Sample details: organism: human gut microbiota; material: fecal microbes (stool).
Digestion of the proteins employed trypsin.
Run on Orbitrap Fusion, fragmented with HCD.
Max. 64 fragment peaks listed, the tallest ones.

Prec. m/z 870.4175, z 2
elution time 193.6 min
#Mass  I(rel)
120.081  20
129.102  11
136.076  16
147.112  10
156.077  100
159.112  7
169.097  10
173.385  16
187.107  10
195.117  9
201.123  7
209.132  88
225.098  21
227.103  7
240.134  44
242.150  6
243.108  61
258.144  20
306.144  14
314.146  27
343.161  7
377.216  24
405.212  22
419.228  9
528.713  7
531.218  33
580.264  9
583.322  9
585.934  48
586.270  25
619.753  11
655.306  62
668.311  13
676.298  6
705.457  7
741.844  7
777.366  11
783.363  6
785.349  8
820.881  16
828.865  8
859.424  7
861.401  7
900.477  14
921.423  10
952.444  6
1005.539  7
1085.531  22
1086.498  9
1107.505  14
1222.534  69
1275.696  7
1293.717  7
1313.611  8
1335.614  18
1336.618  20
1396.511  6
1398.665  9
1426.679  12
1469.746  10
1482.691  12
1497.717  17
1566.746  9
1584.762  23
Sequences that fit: {"VSAFIDWIEETIASH with a sodium ion in place of a proton (+21.982 Da) (unlocalised)": "strong"}
Fragment matches: 156.077: y1+, 243.108: y2+, 314.146: y3+, 1085.531: y9+, 1222.534: y10+, 1335.614: y11+, 668.311: y11++, 1482.691: y12+, 741.844: y12++, 777.366: y13++, 820.881: y14++, 187.107: b2+, 258.144: b3+, 405.212: b4+, 655.306: b6+, 1313.611: b11+, 1426.679: b12+, 1497.717: b13+, 1584.762: b14+, 225.098: y2-H2O+, 169.097: b2-H2O+, 240.134: b3-H2O+, 1566.746: b14-H2O+, 159.112: a2+, 377.216: a4+, 861.401: precursor-H2O++, 306.144: internal SAF, 419.228: internal SAFI, 120.081: imm(F), 1336.618: y11+ isotope